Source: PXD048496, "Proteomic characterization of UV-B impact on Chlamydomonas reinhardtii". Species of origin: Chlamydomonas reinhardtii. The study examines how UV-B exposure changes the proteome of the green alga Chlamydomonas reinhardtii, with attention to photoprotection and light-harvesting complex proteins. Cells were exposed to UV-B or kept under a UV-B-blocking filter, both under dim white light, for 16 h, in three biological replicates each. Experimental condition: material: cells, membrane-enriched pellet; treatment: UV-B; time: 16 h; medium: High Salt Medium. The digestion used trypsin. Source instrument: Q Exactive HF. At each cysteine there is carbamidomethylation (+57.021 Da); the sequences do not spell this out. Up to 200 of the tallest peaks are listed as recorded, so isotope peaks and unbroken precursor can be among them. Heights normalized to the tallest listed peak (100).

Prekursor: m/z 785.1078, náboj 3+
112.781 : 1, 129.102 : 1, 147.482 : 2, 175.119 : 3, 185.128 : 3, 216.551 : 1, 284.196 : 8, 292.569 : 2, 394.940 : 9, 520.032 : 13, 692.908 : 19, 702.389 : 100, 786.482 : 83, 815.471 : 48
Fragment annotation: 702.39 y8, 815.47 y9, 284.20 b3, 175.12 y1, 185.13 b2
Candidates: {"LAVLGVEAEALASSGAVLGGSLAAAR": "low, 60%"}